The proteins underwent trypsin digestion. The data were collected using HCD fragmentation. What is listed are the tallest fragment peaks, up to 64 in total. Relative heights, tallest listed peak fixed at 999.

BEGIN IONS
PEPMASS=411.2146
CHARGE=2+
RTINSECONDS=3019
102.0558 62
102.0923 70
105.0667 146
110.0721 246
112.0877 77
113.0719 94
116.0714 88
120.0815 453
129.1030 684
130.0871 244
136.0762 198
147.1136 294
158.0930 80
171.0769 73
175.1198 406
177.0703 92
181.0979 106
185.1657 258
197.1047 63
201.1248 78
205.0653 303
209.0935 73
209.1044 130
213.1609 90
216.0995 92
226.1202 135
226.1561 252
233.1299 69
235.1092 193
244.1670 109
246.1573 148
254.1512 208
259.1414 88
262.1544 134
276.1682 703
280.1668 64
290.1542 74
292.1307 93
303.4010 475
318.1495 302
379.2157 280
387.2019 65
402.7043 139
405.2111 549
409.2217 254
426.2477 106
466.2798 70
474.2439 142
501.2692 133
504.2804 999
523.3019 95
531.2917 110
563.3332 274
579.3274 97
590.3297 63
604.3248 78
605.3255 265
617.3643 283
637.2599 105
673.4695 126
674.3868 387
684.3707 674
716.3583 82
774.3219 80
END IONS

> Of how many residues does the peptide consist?
7 residues long.

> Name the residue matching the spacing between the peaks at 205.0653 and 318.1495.
The difference is 113.0842, which corresponds to leucine or isoleucine (L/I), residue mass 113.0841.

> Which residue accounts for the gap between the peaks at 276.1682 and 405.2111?
The observed gap, 129.0429, agrees with the residue mass of glutamate (E), 129.0426.

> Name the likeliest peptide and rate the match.
* M[Oxidation]GLVETR [0.99]

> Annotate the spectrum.
y(1) (175.1198); y(2) (276.1682); y(3) (405.2111); y(4) (504.2804); y(5) (617.3643); y(6) (674.3868); b(2) (205.0653); b(3) (318.1495); y(1)-NH3 (158.0930); y(2)-NH3 (259.1414); y(3)-H2O (387.2019); b(3)-CH4SO (254.1512); a(2) (177.0703); a(3) (290.1542); precursor-CH4SO(2+) (379.2157); precursor-NH3(2+) (402.7043); Imm-E (102.0558); Imm-R-NH3 (112.0877)

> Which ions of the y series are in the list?
y1, y2, y3, y4, y5 and y6.